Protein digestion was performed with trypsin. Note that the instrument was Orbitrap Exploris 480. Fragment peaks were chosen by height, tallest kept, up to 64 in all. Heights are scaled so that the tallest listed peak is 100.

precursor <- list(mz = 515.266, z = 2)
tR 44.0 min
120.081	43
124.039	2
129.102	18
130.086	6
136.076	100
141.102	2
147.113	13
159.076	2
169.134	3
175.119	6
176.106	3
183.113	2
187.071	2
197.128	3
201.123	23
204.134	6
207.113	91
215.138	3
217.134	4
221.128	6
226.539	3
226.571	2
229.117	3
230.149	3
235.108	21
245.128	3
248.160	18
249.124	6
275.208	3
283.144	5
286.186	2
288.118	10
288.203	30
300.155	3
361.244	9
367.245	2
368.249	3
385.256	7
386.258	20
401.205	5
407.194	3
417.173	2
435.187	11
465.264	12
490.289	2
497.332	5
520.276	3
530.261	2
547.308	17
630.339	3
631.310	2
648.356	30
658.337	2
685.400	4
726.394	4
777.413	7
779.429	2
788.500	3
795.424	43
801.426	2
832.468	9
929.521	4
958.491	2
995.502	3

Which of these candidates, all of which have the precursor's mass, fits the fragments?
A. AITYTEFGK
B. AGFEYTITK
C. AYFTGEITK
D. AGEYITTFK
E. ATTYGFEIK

C, i.e. AYFTGEITK. b and y ion matches: 3 for A, 4 for B, 9 for C, 2 for D and 2 for E.

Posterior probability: 99%
Interpreted peaks:
- y1, 147.113
- y2, 248.160
- y3, 361.244
- y4, 490.289
- y5, 547.308
- y6, 648.356
- y7, 795.424
- y8, 958.491
- b2, 235.108
- y1-H2O, 129.102
- y1-NH3, 130.086
- y2-H2O, 230.149
- y6-H2O, 630.339
- y7-H2O, 777.413
- a2, 207.113
- internal-TG, 159.076
- internal-GE, 187.071
- internal-IT-H2O, 197.128
- internal-IT, 215.138
- internal-FT-CO, 221.128
- internal-FT, 249.124
- internal-TGE, 288.118
- internal-GEI, 300.155
- internal-TGEI, 401.205
- internal-FTGE, 435.187
- imm. F, 120.081
- imm. Y, 136.076